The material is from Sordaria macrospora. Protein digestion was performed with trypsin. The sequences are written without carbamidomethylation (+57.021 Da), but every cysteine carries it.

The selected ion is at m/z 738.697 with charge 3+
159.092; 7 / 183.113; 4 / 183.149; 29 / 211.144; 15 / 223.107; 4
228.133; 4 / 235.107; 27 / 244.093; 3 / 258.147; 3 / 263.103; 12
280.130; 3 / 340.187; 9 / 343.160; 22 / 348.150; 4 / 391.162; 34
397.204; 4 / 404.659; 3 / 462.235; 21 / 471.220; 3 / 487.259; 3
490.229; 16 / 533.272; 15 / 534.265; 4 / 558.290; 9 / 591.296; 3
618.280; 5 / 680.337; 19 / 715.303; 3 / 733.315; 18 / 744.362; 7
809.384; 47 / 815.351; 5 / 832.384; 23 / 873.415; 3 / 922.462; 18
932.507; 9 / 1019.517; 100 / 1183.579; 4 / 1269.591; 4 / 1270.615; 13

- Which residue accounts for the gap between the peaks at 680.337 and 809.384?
  With a residue mass of 129.043, glutamate (E) matches the gap of 129.047.

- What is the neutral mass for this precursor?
  That works out to 2213.069 Da: (m/z − 1.00728) × 3.

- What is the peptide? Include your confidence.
  DFQVQDVISYPIEFAWEK (confidence 99%)

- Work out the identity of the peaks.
  462.235 y3 | 533.272 y4 | 680.337 y5 | 809.384 y6 | 922.462 y7 | 1019.517 y8 | 263.103 b2 | 391.162 b3 | 490.229 b4 | 618.280 b5 | 733.315 b6 | 832.384 b7 | 258.147 y2-H2O | 223.107 y3-NH3^2+ | 715.303 b6-H2O | 815.351 b7-NH3 | 235.107 a2 | 183.149 internal PI-CO | 211.144 internal PI | 228.133 internal QV | 244.093 internal QD | 340.187 internal PIE | 343.160 internal VQD | 471.220 internal QVQD | 558.290 internal PIEFA | 159.092 imm(W)

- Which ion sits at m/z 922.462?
  m/z 922.462 is y7: the last 7 residues (IEFAWEK), charge 1+.

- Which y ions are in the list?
  y3, y4, y5, y6, y7 and y8.